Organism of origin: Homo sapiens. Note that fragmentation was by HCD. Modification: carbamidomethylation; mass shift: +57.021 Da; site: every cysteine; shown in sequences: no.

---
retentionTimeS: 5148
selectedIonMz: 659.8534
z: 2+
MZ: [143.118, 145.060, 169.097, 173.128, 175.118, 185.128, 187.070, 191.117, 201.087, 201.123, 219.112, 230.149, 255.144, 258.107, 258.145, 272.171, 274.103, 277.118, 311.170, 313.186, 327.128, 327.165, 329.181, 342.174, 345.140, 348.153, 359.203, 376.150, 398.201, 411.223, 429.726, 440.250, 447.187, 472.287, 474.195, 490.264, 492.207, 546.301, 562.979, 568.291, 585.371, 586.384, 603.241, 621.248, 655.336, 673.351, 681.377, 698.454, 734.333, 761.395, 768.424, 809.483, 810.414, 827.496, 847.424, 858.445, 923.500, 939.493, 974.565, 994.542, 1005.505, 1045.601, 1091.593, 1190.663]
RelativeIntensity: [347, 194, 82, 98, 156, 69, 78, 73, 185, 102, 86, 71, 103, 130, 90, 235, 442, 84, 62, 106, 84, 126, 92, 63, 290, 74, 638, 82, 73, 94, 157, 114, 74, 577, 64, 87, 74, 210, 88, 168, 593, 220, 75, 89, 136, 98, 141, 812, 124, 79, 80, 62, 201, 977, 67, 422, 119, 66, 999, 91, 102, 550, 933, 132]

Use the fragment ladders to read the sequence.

Precursor neutral mass is 1317.692 Da (m/z 659.8534, charge state 2+).

From the C-terminus, the y series, with water plus one proton (19.018) as its origin:
y1 175.118: +156.100 = R
y2 272.171: +97.053 = P
y3 359.203: +87.032 = S
y4 472.287: +113.084 = L/I
y5 585.371: +113.084 = L/I
y6 698.454: +113.083 = L/I
y7 827.496: +129.042 = E
y8 974.565: +147.069 = F
y9 1045.601: +71.036 = A
Delta mass, final y ion to intact peptide (MH+): 273.10 = a gap that fits C(+57.02) + L/I, or S + W (order open)

Beginning at a proton (1.007), read the b ions from the N-terminus:
b2 145.060: +144.053 = a gap that fits G + S (order open)
b3 274.103: +129.043 = possibly E
b4 345.140: +71.037 = A
b5 492.207: +147.067 = F
b6 621.248: +129.041 = E
b7 734.333: +113.085 = L/I
b8 847.424: +113.091 = L/I

That gives [144.053][129.043]AFELLLSPR; these steps do not settle the rest. Leu and Ile weigh the same, so both are written L.

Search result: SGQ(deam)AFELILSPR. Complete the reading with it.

SG weighs 144.053, for the gap of 144.053.
Q(deam) weighs 129.043, for the gap of 129.043.
Whole peptide: calculated 1317.693 Da, measured 1317.692.

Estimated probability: 0.99
Peak labels:
- 145.060: b2
- 173.128: int LS-CO
- 175.118: y1
- 187.070: int GQ(deam)
- 191.117: int AF-CO
- 201.087: int Q(deam)A
- 201.123: int LS
- 219.112: int AF
- 255.144: y2-NH3
- 258.107: int GQ(deam)A
- 272.171: y2
- 274.103: b3
- 277.118: int FE
- 327.128: b4-H2O
- 342.174: y3-NH3
- 345.140: b4
- 348.153: int Q(deam)AF
- 359.203: y3
- 472.287: y4
- 474.195: b5-H2O
- 492.207: b5
- 585.371: y5
- 603.241: b6-H2O
- 621.248: b6
- 698.454: y6
- 734.333: b7
- 809.483: y7-H2O
- 827.496: y7
- 847.424: b8
- 974.565: y8
- 1045.601: y9